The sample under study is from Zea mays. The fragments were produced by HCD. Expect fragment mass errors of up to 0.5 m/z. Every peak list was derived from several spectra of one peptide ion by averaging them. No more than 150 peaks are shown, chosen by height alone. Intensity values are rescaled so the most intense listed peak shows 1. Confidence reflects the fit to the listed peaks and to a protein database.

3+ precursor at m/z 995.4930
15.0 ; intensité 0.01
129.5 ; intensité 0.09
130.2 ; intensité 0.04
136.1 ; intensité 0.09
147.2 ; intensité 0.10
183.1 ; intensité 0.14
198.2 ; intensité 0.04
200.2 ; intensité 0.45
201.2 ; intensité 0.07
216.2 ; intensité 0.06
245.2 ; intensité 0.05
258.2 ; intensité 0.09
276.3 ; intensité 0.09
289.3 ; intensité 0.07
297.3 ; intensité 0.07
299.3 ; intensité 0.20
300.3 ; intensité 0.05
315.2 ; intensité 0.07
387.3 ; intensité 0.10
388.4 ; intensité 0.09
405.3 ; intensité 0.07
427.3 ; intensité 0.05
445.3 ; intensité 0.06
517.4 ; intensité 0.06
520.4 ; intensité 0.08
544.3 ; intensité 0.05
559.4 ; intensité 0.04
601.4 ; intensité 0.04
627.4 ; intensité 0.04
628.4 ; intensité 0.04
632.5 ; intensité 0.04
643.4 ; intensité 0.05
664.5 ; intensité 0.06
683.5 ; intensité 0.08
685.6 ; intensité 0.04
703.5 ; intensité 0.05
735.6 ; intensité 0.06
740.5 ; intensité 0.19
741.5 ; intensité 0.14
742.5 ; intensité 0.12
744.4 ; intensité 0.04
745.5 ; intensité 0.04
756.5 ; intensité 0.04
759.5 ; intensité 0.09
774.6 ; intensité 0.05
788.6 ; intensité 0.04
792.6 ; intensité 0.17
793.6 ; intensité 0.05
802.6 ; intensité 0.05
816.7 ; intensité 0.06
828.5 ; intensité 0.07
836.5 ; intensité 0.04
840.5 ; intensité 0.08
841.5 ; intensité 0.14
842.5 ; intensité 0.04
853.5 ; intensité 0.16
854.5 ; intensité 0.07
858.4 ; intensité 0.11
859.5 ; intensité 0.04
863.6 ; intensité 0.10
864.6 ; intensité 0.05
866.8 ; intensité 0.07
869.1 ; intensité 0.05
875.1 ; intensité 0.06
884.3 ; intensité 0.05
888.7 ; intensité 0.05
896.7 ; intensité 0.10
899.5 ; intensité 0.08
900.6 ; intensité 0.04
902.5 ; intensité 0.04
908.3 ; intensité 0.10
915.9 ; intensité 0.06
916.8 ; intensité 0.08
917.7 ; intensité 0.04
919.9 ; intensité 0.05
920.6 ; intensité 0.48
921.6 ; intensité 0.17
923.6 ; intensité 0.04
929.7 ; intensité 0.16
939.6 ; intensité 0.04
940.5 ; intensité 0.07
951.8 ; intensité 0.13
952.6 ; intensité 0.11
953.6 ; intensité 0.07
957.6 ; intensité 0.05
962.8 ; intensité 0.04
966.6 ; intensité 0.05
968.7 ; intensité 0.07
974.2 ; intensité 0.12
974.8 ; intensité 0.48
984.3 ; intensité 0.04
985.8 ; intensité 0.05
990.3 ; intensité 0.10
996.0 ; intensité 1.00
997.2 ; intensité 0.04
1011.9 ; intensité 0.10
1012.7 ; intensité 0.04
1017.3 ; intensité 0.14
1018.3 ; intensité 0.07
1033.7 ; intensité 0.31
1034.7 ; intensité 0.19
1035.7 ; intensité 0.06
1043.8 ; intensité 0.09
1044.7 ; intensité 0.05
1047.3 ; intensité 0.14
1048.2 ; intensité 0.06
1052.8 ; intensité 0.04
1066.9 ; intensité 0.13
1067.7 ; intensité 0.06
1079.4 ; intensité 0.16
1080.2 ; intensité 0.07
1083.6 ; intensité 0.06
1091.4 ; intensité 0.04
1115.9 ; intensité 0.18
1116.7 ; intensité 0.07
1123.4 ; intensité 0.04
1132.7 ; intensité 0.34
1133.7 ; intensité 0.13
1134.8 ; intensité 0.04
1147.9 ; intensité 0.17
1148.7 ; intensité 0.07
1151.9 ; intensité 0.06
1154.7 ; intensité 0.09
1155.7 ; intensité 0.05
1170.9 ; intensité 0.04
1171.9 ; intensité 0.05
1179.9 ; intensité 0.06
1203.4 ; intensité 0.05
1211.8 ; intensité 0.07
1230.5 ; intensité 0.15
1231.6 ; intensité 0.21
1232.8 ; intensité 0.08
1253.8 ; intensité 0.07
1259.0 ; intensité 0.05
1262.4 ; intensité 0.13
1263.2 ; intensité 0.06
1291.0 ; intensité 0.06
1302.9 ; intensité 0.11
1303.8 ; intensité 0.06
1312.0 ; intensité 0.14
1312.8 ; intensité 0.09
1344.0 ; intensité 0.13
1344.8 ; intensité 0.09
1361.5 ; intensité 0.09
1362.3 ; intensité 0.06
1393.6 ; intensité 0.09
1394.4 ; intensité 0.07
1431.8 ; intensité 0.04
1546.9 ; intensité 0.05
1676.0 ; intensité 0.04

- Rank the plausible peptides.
  1) AQVYTQHAYM[+15.9949]RPLGVVAMVLGYDEEK - confident, 99%

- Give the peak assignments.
  y(1) +K (147.2) | y(2) +E (276.3) | y(3) +E (405.3) | y(4) +D (520.4) | y(6) +GY (740.5) | y(7) +L (853.5) | y(9) +MV (1083.6) | y(10) +A (1154.7) | y(11) +V (1253.8) | y(11) 2+ (627.4) | y(16) 2+ (888.7) | y(18) 2+ +YM[+15.9949] (1043.8) | y(19) 2+ +A (1079.4) | y(20) 2+ +H (1147.9) | y(21) 2+ +Q (1211.8) | y(22) 2+ +T (1262.4) | y(23) 2+ +Y (1344.0) | y(24) 2+ +V (1393.6) | b(2) +AQ (200.2) | b(3) +V (299.3) | b(7) (828.5) | b(8) +A (899.5) | b(13) 2+ (788.6) | b(15) 2+ +GV (866.8) | b(17) 2+ +VA (951.8) | b(18) 2+ +M (1017.3) | b(19) 2+ +V (1066.9) | b(20) 2+ +L (1123.4) | b(21) 2+ +G (1151.9) | b(23) 2+ +YD (1291.0) | y(2)-H2O (258.2) | y(3)-H2O (387.3) | b(2)-NH3 (183.1) | b(4)-NH3 (445.3) | y(5) or b(11) 2+ (683.5) | Imm-Y (136.1) | y(7) isotope (854.5) | b(8) isotope (900.6) | y(10) isotope (1155.7)

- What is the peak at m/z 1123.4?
  m/z 1123.4 = b(20) 2+; the first 20 residues (AQVYTQHAYMRPLGVVAMVL), charge 2+.

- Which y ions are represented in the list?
  y1, y2, y3, y4, y6, y7, y9, y10, y11, y16, y18, y19, y20, y21, y22, y23 and y24.

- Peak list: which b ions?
  b2, b3, b7, b8, b13, b15, b17, b18, b19, b20, b21 and b23.